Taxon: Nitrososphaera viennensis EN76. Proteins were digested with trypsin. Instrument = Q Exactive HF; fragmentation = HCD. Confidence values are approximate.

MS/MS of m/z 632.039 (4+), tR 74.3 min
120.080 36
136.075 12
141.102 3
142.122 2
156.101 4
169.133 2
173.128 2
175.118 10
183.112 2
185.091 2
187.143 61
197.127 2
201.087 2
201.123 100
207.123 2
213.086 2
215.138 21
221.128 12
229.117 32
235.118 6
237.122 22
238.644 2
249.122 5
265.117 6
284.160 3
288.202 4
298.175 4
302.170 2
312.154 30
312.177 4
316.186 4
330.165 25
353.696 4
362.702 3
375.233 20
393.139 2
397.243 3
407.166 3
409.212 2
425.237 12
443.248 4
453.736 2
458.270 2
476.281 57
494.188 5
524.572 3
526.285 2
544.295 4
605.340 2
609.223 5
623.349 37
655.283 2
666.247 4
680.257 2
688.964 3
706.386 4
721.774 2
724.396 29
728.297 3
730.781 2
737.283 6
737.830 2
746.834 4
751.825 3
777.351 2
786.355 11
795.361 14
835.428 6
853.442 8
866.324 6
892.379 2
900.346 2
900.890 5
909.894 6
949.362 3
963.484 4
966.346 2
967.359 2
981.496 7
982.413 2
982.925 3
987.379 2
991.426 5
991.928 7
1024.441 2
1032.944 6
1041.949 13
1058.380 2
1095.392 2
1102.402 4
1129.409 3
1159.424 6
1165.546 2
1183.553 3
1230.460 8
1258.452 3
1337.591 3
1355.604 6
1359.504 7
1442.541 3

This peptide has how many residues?
23 residues in total.

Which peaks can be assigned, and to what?
175.118: y1 | 288.202: y2 | 375.233: y3 | 476.281: y4 | 238.644: y4 2+ | 623.349: y5 | 312.177: y5 2+ | 724.396: y6 | 362.702: y6 2+ | 853.442: y7 | 981.496: y9 | 1183.553: y11 | 1355.604: y13 | 746.834: y14 2+ | 795.361: y15 2+ | 909.894: y17 2+ | 991.426: y18 2+ | 1041.949: y19 2+ | 229.117: b2 | 330.165: b3 | 443.248: b4 | 544.295: b5 | 458.270: y4-H2O | 605.340: y5-H2O | 706.386: y6-H2O | 353.696: y6-H2O 2+ | 835.428: y7-H2O | 453.736: y8-H2O 2+ | 963.484: y9-H2O | 1165.546: y11-H2O | 1337.591: y13-H2O | 737.830: y14-H2O 2+ | 786.355: y15-H2O 2+ | 900.890: y17-H2O 2+ | 982.413: y18-H2O 2+ | 1032.944: y19-H2O 2+ | 312.154: b3-H2O | 425.237: b4-H2O | 526.285: b5-H2O | 892.379: b17-H2O 2+ | 201.123: a2 | 302.170: a3 | 185.091: internal DP-CO | 187.143: internal IT-CO | 197.127: internal IT-H2O | 201.087: internal AE | 207.123: internal PH-CO | 213.086: internal DP | 215.138: internal IT | 221.128: internal TF-CO | 235.118: internal PH | 237.122: internal TY-CO | 249.122: internal TF | 265.117: internal TY | 298.175: internal TIT-H2O | 316.186: internal TIT | 393.139: internal YND | 407.166: internal DPHG | 494.188: internal TYND | 609.223: internal PHGDSN(deam) | 120.080: immonium F | 136.075: immonium Y | 991.928: y18 2+ isotope

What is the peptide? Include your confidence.
1. DITITYNDPHGDSN(deam)GAETFTSIR (0.95)

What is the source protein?
Uncharacterized protein (NVIE_016740, A0A060HS03), residues 431 to 453.

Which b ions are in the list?
b2, b3, b4 and b5.

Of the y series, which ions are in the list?
y1, y2, y3, y4, y5, y6, y7, y9, y11, y13, y14, y15, y17, y18 and y19.